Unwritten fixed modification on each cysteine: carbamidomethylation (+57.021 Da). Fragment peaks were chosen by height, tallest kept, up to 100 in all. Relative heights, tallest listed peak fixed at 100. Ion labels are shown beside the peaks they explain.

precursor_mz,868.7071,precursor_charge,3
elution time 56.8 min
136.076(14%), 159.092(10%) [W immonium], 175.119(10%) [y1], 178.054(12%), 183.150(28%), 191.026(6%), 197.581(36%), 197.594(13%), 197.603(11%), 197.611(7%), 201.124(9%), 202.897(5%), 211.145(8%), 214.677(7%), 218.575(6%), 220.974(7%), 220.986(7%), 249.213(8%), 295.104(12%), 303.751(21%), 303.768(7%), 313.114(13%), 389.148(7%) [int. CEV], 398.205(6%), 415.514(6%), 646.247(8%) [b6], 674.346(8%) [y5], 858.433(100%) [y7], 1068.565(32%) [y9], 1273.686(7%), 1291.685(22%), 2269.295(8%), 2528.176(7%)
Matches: {"AADCEVEEWDSDEPIPSQELER": "about even, 60%", "anything else": "about even, 40%"}
Observed mass: 2603.099 Da

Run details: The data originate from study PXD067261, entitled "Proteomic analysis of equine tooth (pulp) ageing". Taxon: Equus caballus. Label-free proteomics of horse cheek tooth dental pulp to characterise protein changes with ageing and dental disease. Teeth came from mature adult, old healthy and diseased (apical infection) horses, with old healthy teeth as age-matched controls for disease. Conditions of this sample: material: dental pulp of cheek tooth; extract: guanidine hydrochloride extract. The proteins had been digested by trypsin. The spectra were recorded on Q Exactive HF.